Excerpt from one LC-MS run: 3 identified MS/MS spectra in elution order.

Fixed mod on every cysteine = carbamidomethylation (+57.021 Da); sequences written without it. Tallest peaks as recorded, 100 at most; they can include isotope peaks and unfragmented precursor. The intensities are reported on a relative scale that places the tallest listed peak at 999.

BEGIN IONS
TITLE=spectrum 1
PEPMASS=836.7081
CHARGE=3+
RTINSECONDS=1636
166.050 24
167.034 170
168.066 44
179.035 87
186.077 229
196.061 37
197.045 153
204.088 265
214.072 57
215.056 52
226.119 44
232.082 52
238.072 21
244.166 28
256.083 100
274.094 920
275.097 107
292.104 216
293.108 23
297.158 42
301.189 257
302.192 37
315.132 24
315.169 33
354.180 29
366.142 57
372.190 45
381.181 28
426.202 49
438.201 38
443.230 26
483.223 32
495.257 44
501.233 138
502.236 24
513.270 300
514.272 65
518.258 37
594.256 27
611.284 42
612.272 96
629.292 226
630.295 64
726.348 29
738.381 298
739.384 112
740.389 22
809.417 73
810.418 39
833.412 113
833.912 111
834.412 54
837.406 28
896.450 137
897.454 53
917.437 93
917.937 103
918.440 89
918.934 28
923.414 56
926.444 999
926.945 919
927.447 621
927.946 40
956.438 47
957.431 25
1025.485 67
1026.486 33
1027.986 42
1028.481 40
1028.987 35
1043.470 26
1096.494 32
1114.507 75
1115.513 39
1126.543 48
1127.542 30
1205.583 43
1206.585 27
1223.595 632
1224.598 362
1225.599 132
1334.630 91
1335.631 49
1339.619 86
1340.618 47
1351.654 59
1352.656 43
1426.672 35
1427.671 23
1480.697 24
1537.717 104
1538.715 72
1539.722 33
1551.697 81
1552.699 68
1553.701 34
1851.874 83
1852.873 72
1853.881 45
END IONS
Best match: ADKGEQPTESAPQPDGPK, carrying O-linked sugar of composition HexNAc1Hex1NeuAc1 (+656.228 Da) at an undetermined site, good
Annotation: 168.066 [HexNAc-2H2O], 186.077 [HexNAc-H2O], 204.088 [HexNAc], 226.119 [int. QP], 244.166 [y2], 274.094 [NeuAc-H2O], 275.097 [NeuAc-H2O M+1], 292.104 [NeuAc], 293.108 [NeuAc M+1], 297.158 [b3-H2O], 301.189 [y3], 302.192 [y3 M+1], 315.132 [int. GEQ], 315.169 [b3], 354.180 [b4-H2O], 366.142 [HexHexNAc], 372.190 [b4], 438.201 [int. PQPD], 443.230 [int. KGEQ], 483.223 [b5-H2O], 495.257 [y5-H2O], 501.233 [b5], 502.236 [b5 M+1], 513.270 [y5], 514.272 [y5 M+1], 611.284 [b6-H2O], 612.272 [b6-NH3], 629.292 [b6], 630.295 [b6 M+1], 726.348 [b7], 738.381 [y7], 739.384 [y7 M+1], 740.389 [y7 M+2], 809.417 [y8], 810.418 [y8 M+1], 833.412 [y16²⁺], 833.912 [y16²⁺ M+1], 834.412 [y16²⁺ M+2], 896.450 [y9], 897.454 [y9 M+1], 926.444 [Y0²⁺], 926.945 [Y0²⁺ M+1], 927.447 [Y0²⁺ M+2], 927.946 [Y0²⁺ M+3], 956.438 [b9], 1025.485 [y10], 1026.486 [y10 M+1], 1027.986 [Y1²⁺], 1028.481 [Y1²⁺ M+1], 1028.987 [Y1²⁺ M+2], 1043.470 [b10], 1096.494 [b11-H2O], 1114.507 [b11], 1115.513 [b11 M+1], 1126.543 [y11], 1127.542 [y11 M+1], 1205.583 [y12-H2O], 1206.585 [y12-H2O M+1], 1223.595 [y12], 1224.598 [y12 M+1], 1225.599 [y12 M+2], 1334.630 [y13-NH3], 1335.631 [y13-NH3 M+1], 1339.619 [b13], 1340.618 [b13 M+1], 1351.654 [y13], 1352.656 [y13 M+1], 1480.697 [y14], 1537.717 [y15], 1538.715 [y15 M+1], 1539.722 [y15 M+2], 1551.697 [b15], 1552.699 [b15 M+1], 1553.701 [b15 M+2], 1851.874 [Y0], 1852.873 [Y0 M+1], 1853.881 [Y0 M+2]

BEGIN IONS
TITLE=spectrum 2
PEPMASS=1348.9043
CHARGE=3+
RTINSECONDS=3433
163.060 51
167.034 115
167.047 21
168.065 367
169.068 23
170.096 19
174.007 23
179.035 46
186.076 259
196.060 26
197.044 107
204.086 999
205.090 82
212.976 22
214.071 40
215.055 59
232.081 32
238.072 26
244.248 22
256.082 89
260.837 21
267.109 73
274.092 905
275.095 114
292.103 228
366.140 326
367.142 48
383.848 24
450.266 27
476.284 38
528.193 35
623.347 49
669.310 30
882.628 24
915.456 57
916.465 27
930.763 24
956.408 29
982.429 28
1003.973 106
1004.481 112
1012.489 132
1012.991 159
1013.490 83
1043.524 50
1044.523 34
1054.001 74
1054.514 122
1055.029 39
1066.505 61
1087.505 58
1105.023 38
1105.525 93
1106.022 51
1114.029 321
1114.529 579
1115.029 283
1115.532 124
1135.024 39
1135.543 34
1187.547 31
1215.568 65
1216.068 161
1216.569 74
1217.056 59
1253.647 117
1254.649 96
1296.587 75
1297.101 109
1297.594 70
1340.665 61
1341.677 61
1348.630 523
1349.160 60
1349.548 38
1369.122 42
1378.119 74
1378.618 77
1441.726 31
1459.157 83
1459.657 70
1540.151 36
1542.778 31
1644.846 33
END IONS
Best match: HENTTTSPIQYEFSLTR, glycosylated (about 2020 Da of glycan, composition uncertain), taking the precursor as the M+1 isotope peak, good
Annotation: 168.065 [HexNAc-2H2O], 169.068 [HexNAc-2H2O M+1], 186.076 [HexNAc-H2O], 204.086 [HexNAc], 205.090 [HexNAc M+1], 267.109 [b2], 366.140 [HexHexNAc], 367.142 [HexHexNAc M+1], 476.284 [y4], 528.193 [Hex2HexNAc], 623.347 [y5], 915.456 [y7], 916.465 [y7 M+1], 1012.489 [Y0²⁺], 1012.991 [Y0²⁺ M+1], 1013.490 [Y0²⁺ M+2], 1043.524 [y8], 1044.523 [y8 M+1], 1114.029 [Y1²⁺], 1114.529 [Y1²⁺ M+1], 1115.029 [Y1²⁺ M+2], 1115.532 [Y1²⁺ M+3], 1215.568 [Y2²⁺], 1216.068 [Y2²⁺ M+1], 1216.569 [Y2²⁺ M+2], 1253.647 [y10], 1254.649 [y10 M+1], 1296.587 [Y3²⁺], 1340.665 [y11], 1341.677 [y11 M+1], 1441.726 [y12], 1542.778 [y13]

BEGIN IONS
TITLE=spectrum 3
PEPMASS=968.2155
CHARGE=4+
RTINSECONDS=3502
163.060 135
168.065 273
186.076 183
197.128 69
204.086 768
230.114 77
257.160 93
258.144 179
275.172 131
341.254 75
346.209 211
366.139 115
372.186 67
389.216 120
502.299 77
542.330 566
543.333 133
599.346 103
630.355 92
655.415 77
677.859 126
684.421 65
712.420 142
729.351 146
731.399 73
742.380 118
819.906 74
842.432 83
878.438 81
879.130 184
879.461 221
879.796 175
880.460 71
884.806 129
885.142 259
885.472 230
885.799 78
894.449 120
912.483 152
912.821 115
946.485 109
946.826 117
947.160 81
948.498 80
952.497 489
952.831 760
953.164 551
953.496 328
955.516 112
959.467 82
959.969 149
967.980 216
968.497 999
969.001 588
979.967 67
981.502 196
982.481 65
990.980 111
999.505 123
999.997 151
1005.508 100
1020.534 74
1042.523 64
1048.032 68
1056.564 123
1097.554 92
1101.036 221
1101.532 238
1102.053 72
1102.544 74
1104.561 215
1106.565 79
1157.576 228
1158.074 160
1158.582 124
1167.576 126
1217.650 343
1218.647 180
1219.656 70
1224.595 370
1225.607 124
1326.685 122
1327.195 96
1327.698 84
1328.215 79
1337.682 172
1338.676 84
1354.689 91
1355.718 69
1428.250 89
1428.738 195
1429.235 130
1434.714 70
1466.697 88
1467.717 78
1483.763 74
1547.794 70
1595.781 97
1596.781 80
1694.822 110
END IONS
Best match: GSALREDIYVLHEN(HexNAc2Hex5)GTLEIPVAQK via the M+1 peak, good
Annotation: 168.065 [HexNAc-2H2O], 186.076 [HexNAc-H2O], 197.128 [int. PV], 204.086 [HexNAc], 257.160 [y2-H2O], 258.144 [y2-NH3], 275.172 [y2], 346.209 [y3], 366.139 [HexHexNAc], 542.330 [y5], 543.333 [y5 M+1], 655.415 [y6], 677.859 [b12²⁺], 729.351 [b7], 742.380 [b13²⁺], 842.432 [b8], 878.438 [b16²⁺], 884.806 [Y0³⁺], 885.142 [Y0³⁺ M+1], 885.472 [Y0³⁺ M+2], 885.799 [Y0³⁺ M+3], 952.497 [Y1³⁺], 952.831 [Y1³⁺ M+1], 953.164 [Y1³⁺ M+2], 953.496 [Y1³⁺ M+3], 990.980 [b18-NH3²⁺], 999.505 [b18²⁺], 1005.508 [b9], 1104.561 [b10], 1217.650 [b11], 1218.647 [b11 M+1], 1219.656 [b11 M+2], 1326.685 [Y0²⁺], 1327.195 [Y0²⁺ M+1], 1327.698 [Y0²⁺ M+2], 1337.682 [b12-NH3], 1338.676 [b12-NH3 M+1], 1354.689 [b12], 1428.250 [Y1²⁺], 1483.763 [b13]

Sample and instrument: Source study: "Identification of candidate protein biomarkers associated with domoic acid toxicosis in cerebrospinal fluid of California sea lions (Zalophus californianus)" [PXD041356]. Sample origin: Zalophus californianus. Sample conditions: material: cerebrospinal fluid; setting: stranded animals in rehabilitation, collected post-mortem. The proteins were cleaved with trypsin. Mass spectrometer: Orbitrap Fusion Lumos.